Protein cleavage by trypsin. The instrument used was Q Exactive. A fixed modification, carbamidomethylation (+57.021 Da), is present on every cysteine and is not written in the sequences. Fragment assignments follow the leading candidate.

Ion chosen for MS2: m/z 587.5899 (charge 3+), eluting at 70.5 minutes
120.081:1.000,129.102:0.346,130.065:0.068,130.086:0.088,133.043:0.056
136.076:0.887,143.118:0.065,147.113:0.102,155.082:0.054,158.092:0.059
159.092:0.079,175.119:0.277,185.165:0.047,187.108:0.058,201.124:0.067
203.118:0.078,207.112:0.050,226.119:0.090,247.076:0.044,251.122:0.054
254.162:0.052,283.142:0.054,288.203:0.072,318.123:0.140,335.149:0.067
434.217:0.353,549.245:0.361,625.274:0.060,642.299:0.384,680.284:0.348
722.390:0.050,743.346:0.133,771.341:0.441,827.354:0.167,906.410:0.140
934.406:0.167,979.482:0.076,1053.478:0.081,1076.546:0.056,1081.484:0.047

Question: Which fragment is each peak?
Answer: 175.119 (y1 +R), 335.149 (y2 +C), 434.217 (y3 +V), 549.245 (y4 +D), 680.284 (y5 +M), 827.354 (y6 +F), 254.162 (b2 +RP), 642.299 (b5 +SWD), 771.341 (b6 +E), 934.406 (b7 +Y), 1081.484 (b8 +F), 158.092 (y1-NH3), 318.123 (y2-NH3), 625.274 (b5-NH3), 743.346 (a6), 906.410 (a7), 1053.478 (a8), 247.076 (int. MD), 120.081 (Imm-F), 133.043 (Imm-C(cam)), 136.076 (Imm-Y), 159.092 (Imm-W)

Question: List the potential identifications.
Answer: RPSWDEYFMDVCR (very strong)

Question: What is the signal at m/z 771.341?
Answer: The identity of the m/z 771.341 peak is b6: the first 6 residues (RPSWDE), charge 1+.

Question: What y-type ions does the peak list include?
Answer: y1, y2, y3, y4, y5 and y6.

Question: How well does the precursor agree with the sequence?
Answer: A theoretical m/z of 587.5888 puts the error at +1.8 ppm.

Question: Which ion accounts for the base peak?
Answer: That peak, m/z 120.081, is Imm-F: the immonium ion of phenylalanine.